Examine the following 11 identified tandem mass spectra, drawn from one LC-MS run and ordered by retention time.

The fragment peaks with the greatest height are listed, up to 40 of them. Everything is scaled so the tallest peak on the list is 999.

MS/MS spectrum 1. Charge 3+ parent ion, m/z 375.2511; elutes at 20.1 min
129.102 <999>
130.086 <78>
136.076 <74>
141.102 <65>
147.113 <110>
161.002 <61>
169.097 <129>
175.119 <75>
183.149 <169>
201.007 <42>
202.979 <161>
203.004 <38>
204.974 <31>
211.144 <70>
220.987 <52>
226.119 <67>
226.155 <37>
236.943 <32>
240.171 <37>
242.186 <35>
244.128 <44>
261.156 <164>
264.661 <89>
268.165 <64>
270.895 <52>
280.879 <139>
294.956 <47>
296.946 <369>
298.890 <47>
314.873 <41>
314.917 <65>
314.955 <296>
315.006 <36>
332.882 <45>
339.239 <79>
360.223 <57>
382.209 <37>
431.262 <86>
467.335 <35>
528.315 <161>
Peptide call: KKPLKPAVNK via the M+1 peak
Est. probability: 99%
Modified residues: none
Elemental formula: C52H95N15O12
Matched intensity: 59%
Bonds covered: 7 of 9
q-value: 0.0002
Protein's organism: Treponema denticola
What each peak is:
- 129.102: b(2)++
- 130.086: y(1)-NH3
- 141.102: internal PA-CO
- 147.113: y(1)
- 169.097: internal PA
- 183.149: internal PL-CO
- 211.144: internal PL
- 226.155: internal KP
- 240.171: b(2)-NH3
- 242.186: internal LK
- 244.128: y(2)-NH3
- 261.156: y(2)
- 264.661: y(5)++
- 268.165: internal PAV
- 339.239: internal KPL
- 360.223: y(3)
- 382.209: internal PAVN
- 431.262: y(4)
- 467.335: b(4)
- 528.315: y(5)

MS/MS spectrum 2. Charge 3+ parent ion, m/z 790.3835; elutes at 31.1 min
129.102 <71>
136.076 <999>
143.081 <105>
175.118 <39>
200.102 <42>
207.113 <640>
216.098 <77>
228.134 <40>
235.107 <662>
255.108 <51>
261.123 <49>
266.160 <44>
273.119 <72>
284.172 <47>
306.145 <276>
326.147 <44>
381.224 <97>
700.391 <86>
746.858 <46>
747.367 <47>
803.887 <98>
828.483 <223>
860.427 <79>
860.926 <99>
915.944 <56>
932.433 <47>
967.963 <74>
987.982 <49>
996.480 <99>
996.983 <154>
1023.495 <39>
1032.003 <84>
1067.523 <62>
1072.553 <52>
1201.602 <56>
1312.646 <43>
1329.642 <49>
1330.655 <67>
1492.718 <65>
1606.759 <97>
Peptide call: YAAAGSQINYQEEDKRYPHK via the M+1 peak
Est. probability: 99%
Modified residues: none
Elemental formula: C104H154N30O34
Matched intensity: 97%
Bonds covered: 14 of 19
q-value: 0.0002
Protein's organism: Treponema denticola
What each peak is:
- 129.102: y(1)-H2O
- 136.076: imm. Y
- 143.081: internal AA
- 200.102: internal AAG
- 207.113: a(2)
- 216.098: internal SQ
- 228.134: internal IN
- 235.107: b(2)
- 255.108: internal GSQ-H2O
- 261.123: internal YP
- 266.160: y(2)-H2O
- 273.119: internal GSQ
- 284.172: y(2)
- 306.145: b(3)
- 381.224: y(3)
- 700.391: y(5)
- 746.858: y(11)++
- 803.887: y(12)++
- 828.483: y(6)
- 860.427: y(13)++
- 860.926: y(13)++ isotope
- 915.944: y(14)-NH3++
- 967.963: y(15)++
- 987.982: y(16)-NH3++
- 996.480: y(16)++
- 996.983: y(16)++ isotope
- 1023.495: y(17)-NH3++
- 1032.003: y(17)++
- 1067.523: y(18)++
- 1072.553: y(8)
- 1201.602: y(9)
- 1312.646: y(10)-NH3
- 1329.642: y(10)
- 1330.655: y(10) isotope
- 1492.718: y(11)
- 1606.759: y(12)

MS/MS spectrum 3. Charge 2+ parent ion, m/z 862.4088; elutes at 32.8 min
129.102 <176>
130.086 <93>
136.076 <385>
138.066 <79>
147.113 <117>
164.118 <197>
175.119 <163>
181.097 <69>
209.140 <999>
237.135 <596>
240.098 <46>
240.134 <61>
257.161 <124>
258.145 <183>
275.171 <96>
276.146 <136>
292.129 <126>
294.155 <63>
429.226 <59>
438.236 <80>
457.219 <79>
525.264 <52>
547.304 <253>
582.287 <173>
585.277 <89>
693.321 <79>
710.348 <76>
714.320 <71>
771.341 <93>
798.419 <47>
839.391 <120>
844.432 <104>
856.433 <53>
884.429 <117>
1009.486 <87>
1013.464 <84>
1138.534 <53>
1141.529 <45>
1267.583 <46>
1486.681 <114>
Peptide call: HVGYQEGIEQGSYQK via the M+1 peak
Est. probability: 99%
Modified residues: none
Elemental formula: C75H111N21O26
Matched intensity: 82%
Bonds covered: 13 of 14
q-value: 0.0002
Protein's organism: Treponema denticola
What each peak is:
- 129.102: y(1)-H2O
- 130.086: y(1)-NH3
- 136.076: imm. Y
- 147.113: y(1)
- 209.140: a(2)
- 237.135: b(2)
- 257.161: y(2)-H2O
- 258.145: y(2)-NH3
- 275.171: y(2)
- 276.146: b(3)-H2O
- 292.129: internal YQ
- 294.155: b(3)
- 429.226: a(4)
- 438.236: y(3)
- 457.219: b(4)
- 525.264: y(4)
- 582.287: y(5)
- 585.277: b(5)
- 693.321: y(6)-NH3
- 710.348: y(6)
- 714.320: b(6)
- 771.341: b(7)
- 839.391: y(7)
- 856.433: a(8)
- 884.429: b(8)
- 1009.486: y(9)
- 1013.464: b(9)
- 1138.534: y(10)
- 1141.529: b(10)
- 1267.583: b(12)-H2O
- 1486.681: y(13)

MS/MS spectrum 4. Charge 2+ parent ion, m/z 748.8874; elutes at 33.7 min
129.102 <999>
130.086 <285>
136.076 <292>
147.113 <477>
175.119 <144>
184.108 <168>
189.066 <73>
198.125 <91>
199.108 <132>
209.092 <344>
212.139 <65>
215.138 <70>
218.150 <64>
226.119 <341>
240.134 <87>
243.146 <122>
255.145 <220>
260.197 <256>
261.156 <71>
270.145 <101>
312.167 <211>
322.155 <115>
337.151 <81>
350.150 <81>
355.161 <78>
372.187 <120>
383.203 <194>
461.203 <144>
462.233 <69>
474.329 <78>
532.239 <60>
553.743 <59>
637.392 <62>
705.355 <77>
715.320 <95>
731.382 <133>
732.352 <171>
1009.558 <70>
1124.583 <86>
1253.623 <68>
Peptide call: NKEDKDEYTLLK via the M+1 peak
Est. probability: 99%
Modified residues: none
Elemental formula: C65H106N16O24
Matched intensity: 52%
Bonds covered: 7 of 11
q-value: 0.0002
Protein's organism: Treponema denticola
What each peak is:
- 129.102: y(1)-H2O
- 130.086: y(1)-NH3
- 136.076: imm. Y
- 147.113: y(1)
- 226.119: b(2)-NH3
- 243.146: b(2)
- 260.197: y(2)
- 355.161: b(3)-NH3
- 372.187: b(3)
- 474.329: y(4)
- 637.392: y(5)
- 1009.558: y(8)
- 1124.583: y(9)
- 1253.623: y(10)

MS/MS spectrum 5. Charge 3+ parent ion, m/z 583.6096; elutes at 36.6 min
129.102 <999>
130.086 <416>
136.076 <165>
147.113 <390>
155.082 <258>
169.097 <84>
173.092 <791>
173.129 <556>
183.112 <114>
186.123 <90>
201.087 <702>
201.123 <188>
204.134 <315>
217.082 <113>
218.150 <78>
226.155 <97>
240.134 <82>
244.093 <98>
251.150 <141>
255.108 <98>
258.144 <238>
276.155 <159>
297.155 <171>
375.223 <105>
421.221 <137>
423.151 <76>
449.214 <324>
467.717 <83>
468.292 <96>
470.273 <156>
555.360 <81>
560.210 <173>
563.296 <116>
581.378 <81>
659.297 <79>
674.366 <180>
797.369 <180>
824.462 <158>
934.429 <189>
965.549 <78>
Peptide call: AEVNGTEIHSGYDVEK via the M+1 peak
Est. probability: 90%
Modified residues: none
Elemental formula: C74H114N20O29
Matched intensity: 55%
Bonds covered: 6 of 15
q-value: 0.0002
Protein's organism: Treponema denticola
What each peak is:
- 129.102: y(1)-H2O
- 130.086: y(1)-NH3
- 136.076: imm. Y
- 147.113: y(1)
- 173.092: a(2)
- 201.087: b(2)
- 251.150: internal IH
- 258.144: y(2)-H2O
- 276.155: y(2)
- 375.223: y(3)
- 423.151: internal SGYD
- 467.717: y(8)++
- 659.297: y(12)-NH3++
- 797.369: y(7)
- 934.429: y(8)

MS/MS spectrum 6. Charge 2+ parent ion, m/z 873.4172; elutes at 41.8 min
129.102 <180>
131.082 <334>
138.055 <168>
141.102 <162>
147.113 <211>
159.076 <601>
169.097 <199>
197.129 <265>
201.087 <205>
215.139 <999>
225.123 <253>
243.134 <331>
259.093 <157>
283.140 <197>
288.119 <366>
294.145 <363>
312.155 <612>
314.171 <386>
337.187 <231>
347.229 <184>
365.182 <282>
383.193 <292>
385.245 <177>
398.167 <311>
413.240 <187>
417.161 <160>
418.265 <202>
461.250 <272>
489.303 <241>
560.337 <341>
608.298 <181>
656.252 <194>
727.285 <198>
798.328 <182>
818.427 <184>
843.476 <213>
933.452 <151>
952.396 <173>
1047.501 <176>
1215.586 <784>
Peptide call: EISAEPANDEEAAATVK via the M+1 peak
Est. probability: 99%
Modified residues: none
Elemental formula: C72H117N19O31
Matched intensity: 71%
Bonds covered: 10 of 16
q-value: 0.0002
Protein's organism: Treponema denticola
What each peak is:
- 129.102: y(1)-H2O
- 131.082: internal SA-CO
- 141.102: internal PA-CO
- 147.113: y(1)
- 159.076: internal SA
- 169.097: internal PA
- 201.087: internal AE
- 215.139: a(2)
- 225.123: b(2)-H2O
- 243.134: b(2)
- 259.093: internal EE
- 283.140: internal PAN
- 288.119: internal SAE
- 312.155: b(3)-H2O
- 347.229: y(3)
- 383.193: b(4)-H2O
- 398.167: internal PAND
- 418.265: y(4)
- 489.303: y(5)
- 560.337: y(6)
- 608.298: y(12)++
- 656.252: internal PANDEE
- 818.427: y(8)
- 933.452: y(9)
- 1047.501: y(10)
- 1215.586: y(12)

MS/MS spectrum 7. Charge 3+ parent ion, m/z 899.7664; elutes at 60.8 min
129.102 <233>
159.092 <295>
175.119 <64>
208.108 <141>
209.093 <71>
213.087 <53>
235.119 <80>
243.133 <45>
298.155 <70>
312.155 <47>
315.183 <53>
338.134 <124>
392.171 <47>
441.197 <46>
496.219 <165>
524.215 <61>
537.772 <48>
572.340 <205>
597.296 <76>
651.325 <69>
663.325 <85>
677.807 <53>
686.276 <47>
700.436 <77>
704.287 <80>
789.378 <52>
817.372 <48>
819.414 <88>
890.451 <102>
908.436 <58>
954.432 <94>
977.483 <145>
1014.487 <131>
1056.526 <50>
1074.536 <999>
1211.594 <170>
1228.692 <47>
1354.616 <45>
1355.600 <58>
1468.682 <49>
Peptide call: QPEWKPDFGGTEIHPSAGVTAVGC[Carbamidomethyl]R via the M+1 peak
Est. probability: 90%
Modified residues: carbamidomethylation on C24
Elemental formula: C118H178N34O37S
Matched intensity: 73%
Bonds covered: 10 of 24
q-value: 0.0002
Protein's organism: Treponema denticola
What each peak is:
- 159.092: imm. W
- 175.119: y(1)
- 208.108: b(2)-H2O
- 209.093: b(2)-NH3
- 213.087: internal PD
- 235.119: internal HP
- 243.133: internal EI
- 315.183: internal WK
- 338.134: b(3)-NH3
- 392.171: y(3)
- 524.215: b(4)-NH3
- 537.772: y(11)++
- 597.296: y(12)-H2O++
- 651.325: b(5)-H2O
- 663.325: y(6)
- 677.807: b(12)-H2O++
- 819.414: y(8)
- 890.451: y(9)
- 908.436: y(18)++
- 977.483: y(10)
- 1014.487: y(20)++
- 1056.526: y(11)-H2O
- 1074.536: y(11)
- 1211.594: y(12)
- 1354.616: b(12)-H2O
- 1355.600: b(12)-NH3
- 1468.682: b(13)-NH3

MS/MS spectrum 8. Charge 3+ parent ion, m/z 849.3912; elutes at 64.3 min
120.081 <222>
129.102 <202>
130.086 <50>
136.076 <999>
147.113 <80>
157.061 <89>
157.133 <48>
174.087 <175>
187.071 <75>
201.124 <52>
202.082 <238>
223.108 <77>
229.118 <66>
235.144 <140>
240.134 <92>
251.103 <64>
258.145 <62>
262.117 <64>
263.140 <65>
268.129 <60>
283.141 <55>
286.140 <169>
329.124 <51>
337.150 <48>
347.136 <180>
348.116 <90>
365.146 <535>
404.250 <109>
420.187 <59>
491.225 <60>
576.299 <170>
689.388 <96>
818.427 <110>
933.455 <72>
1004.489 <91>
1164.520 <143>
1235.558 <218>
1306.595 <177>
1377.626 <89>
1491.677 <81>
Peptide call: NSYVEGVASFNAAAC[Carbamidomethyl]ADELGDKEK via the M+1 peak
Est. probability: 99%
Modified residues: carbamidomethylation on C15
Elemental formula: C107H165N29O41S
Matched intensity: 93%
Bonds covered: 14 of 23
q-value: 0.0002
Protein's organism: Treponema denticola
What each peak is:
- 120.081: imm. F
- 129.102: y(1)-H2O
- 130.086: y(1)-NH3
- 136.076: imm. Y
- 147.113: y(1)
- 174.087: a(2)
- 187.071: internal EG
- 201.124: internal VE-CO
- 202.082: b(2)
- 223.108: internal SY-CO
- 229.118: internal VE
- 235.144: internal YV-CO
- 251.103: internal SY
- 258.145: y(2)-H2O
- 262.117: internal FN
- 263.140: internal YV
- 268.129: internal VEG-H2O
- 286.140: internal VEG
- 337.150: a(3)
- 347.136: b(3)-H2O
- 348.116: b(3)-NH3
- 365.146: b(3)
- 404.250: y(3)
- 420.187: internal ASFN
- 576.299: y(5)
- 689.388: y(6)
- 818.427: y(7)
- 933.455: y(8)
- 1004.489: y(9)
- 1164.520: y(10)
- 1235.558: y(11)
- 1306.595: y(12)
- 1377.626: y(13)
- 1491.677: y(14)

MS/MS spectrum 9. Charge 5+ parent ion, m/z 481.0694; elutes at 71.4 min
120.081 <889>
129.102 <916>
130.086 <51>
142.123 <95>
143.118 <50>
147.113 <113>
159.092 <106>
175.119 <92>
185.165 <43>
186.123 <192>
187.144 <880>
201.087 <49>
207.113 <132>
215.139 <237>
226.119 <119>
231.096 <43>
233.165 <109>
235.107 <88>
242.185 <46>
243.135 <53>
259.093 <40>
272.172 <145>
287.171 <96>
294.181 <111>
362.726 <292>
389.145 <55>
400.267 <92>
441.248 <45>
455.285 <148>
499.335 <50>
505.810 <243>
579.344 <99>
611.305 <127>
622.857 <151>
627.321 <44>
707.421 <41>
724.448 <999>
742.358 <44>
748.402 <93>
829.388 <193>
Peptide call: TIEELKEIAESFTGKPQVKPR via the M+1 peak
Est. probability: 99%
Modified residues: none
Elemental formula: C107H178N28O34
Matched intensity: 70%
Bonds covered: 10 of 20
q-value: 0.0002
Protein's organism: Treponema denticola
What each peak is:
- 120.081: imm. F
- 175.119: y(1)
- 186.123: internal GK
- 187.144: a(2)
- 201.087: internal AE
- 207.113: internal SF-CO
- 215.139: b(2)
- 226.119: internal PQ
- 231.096: internal EE-CO
- 235.107: internal SF
- 242.185: internal LK
- 243.135: internal IE
- 259.093: internal EE
- 272.172: y(2)
- 287.171: internal TGK
- 362.726: y(6)++
- 400.267: y(3)
- 455.285: y(8)++
- 499.335: y(4)
- 505.810: y(9)++
- 579.344: y(10)++
- 622.857: y(11)++
- 707.421: y(6)-NH3
- 724.448: y(6)

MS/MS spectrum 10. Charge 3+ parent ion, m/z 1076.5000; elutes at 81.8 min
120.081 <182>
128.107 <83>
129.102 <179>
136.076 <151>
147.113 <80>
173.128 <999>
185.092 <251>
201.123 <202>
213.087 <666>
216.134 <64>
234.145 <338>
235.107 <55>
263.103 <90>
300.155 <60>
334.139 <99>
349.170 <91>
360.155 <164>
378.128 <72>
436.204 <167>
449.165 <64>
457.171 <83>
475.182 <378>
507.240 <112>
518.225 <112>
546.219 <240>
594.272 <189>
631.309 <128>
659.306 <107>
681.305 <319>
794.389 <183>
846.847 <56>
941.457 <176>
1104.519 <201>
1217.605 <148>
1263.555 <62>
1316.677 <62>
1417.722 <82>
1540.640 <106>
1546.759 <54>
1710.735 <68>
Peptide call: TVPDFDALYEDEFHETVIYFLSSASDSK via the M+2 peak
Est. probability: 99%
Modified residues: none
Elemental formula: C147H209N31O51
Matched intensity: 90%
Bonds covered: 15 of 27
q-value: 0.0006
Protein's organism: Treponema denticola
What each peak is:
- 120.081: imm. F
- 129.102: y(1)-H2O
- 136.076: imm. Y
- 147.113: y(1)
- 173.128: a(2)
- 185.092: internal PD-CO
- 201.123: b(2)
- 213.087: internal PD
- 216.134: y(2)-H2O
- 234.145: y(2)
- 235.107: internal DF-CO
- 263.103: internal DF
- 300.155: internal DAL
- 334.139: internal FDA
- 349.170: y(3)
- 360.155: internal PDF
- 378.128: internal DFD
- 436.204: y(4)
- 449.165: internal DFDA
- 475.182: internal PDFD
- 507.240: y(5)
- 546.219: internal PDFDA
- 594.272: y(6)
- 659.306: internal PDFDAL
- 681.305: y(7)
- 794.389: y(8)
- 941.457: y(9)
- 1104.519: y(10)
- 1217.605: y(11)
- 1316.677: y(12)
- 1417.722: y(13)
- 1546.759: y(14)

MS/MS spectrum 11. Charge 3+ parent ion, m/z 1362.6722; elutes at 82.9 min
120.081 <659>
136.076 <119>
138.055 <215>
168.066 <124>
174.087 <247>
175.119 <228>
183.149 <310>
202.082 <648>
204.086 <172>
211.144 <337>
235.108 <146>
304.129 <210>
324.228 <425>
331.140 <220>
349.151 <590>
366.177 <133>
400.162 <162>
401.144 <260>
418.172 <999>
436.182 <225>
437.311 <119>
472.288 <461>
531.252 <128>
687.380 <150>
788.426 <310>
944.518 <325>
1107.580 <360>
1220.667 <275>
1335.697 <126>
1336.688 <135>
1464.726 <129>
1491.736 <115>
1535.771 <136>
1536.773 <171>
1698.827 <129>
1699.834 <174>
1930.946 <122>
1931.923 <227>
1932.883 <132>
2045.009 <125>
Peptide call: NSFSIPILLSELTDNEHEITMYAEDIYGVTSQPVTR via the M+3 peak
Est. probability: 85%
Modified residues: none
Elemental formula: C180H280N44O62S
Matched intensity: 79%
Bonds covered: 14 of 35
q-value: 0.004
Protein's organism: Treponema denticola
What each peak is:
- 120.081: imm. F
- 136.076: imm. Y
- 174.087: a(2)
- 175.119: y(1)
- 183.149: internal IP-CO
- 202.082: b(2)
- 211.144: internal IP
- 235.108: internal SF
- 324.228: internal IPI
- 331.140: b(3)-H2O
- 349.151: b(3)
- 418.172: b(4)-H2O
- 436.182: b(4)
- 437.311: internal IPIL
- 472.288: y(4)
- 531.252: b(5)-H2O
- 687.380: y(6)
- 788.426: y(7)
- 944.518: y(9)
- 1107.580: y(10)
- 1220.667: y(11)
- 1335.697: y(12)
- 1464.726: y(13)
- 1535.771: y(14)
- 1536.773: y(14) isotope
- 1698.827: y(15)
- 1699.834: y(15) isotope

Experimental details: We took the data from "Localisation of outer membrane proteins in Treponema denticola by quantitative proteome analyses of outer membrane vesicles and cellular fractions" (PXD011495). Material from Treponema denticola ATCC 35405 was analysed. Digest: trypsin. Instrument | Q Exactive.